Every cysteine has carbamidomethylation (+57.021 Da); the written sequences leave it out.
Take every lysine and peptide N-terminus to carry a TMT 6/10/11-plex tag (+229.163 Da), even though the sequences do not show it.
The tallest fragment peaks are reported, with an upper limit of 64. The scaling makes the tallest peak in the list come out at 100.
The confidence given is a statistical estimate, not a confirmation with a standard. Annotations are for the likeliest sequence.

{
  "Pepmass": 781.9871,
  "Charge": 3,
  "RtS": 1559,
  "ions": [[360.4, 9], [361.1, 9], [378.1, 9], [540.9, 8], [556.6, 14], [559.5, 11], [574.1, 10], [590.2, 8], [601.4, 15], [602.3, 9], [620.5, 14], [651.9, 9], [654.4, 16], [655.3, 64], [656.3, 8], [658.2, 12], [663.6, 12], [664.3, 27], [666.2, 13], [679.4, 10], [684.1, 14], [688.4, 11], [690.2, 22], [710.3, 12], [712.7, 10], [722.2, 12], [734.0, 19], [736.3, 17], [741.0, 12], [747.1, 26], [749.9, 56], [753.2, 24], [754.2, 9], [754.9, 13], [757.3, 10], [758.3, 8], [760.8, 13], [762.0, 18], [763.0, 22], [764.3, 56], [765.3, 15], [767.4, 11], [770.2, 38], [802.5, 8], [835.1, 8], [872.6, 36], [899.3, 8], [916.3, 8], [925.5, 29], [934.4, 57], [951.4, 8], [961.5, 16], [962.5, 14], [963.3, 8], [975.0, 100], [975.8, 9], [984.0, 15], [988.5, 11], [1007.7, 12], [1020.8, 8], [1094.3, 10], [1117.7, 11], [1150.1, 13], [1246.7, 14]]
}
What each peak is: 378.1 [y4]; 951.4 [y9]; 802.5 [b6]; 988.5 [b8]; 1117.7 [b9]; 1246.7 [b10]; 762.0 [b12²⁺]; 934.4 [b15²⁺]; 984.0 [b16²⁺]; 361.1 [y4-NH3]; 925.5 [b15-H2O²⁺]; 975.0 [b16-H2O²⁺]
Top hit: SGPTDDGEEEM[Oxidation]EEDTVTNGS [very likely, 90%]
Modifications: oxidation on M11
Chemical formula: C88[13C]4H143N22[15N]O46S
Monoisotopic mass: 2342.9383 Da
Precursor mass error: +0.5 ppm
Intensity explained: 25%
Backbone bonds with an ion: 8 of 19
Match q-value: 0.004
Organism: Homo sapiens
Neutral mass: 2342.939 Da
Order not fixed by the main ion series: S1-D6, G7-E8, E13-T15, T17-S20

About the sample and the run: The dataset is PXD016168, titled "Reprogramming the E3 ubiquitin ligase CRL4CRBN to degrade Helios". The sample comes from Homo sapiens. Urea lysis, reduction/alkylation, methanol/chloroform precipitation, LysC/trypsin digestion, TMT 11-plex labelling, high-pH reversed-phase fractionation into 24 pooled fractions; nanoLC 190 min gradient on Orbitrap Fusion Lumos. Proteolysis: trypsin. The instrument in this experiment was Orbitrap Fusion Lumos; ions were fragmented by CID. MS2 resolution: low (0.5 m/z tolerance).